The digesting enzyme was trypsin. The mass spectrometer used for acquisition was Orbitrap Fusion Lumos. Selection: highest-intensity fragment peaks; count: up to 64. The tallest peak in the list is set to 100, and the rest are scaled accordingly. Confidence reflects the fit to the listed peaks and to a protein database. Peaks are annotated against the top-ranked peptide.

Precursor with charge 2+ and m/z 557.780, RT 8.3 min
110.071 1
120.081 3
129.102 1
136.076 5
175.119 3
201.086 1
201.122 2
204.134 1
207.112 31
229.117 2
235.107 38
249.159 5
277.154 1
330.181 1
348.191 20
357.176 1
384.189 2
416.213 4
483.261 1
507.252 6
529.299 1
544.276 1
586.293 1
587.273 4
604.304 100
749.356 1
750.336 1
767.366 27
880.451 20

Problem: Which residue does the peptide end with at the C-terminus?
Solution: R (arginine).

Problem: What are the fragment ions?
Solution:
ion	m/z
y1	175.119
y5	507.252
y6	604.304
y7	767.366
y7(2+)	384.189
y8	880.451
b2	235.107
b3	348.191
y6-H2O	586.293
y6-NH3	587.273
y7-H2O	749.356
y7-NH3	750.336
b3-H2O	330.181
a2	207.112
int(LY-CO)	249.159
int(LY)	277.154
imm. F	120.081
imm. Y	136.076

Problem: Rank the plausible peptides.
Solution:
- SFLYPGSSTR: very strong

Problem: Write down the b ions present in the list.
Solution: b2 and b3.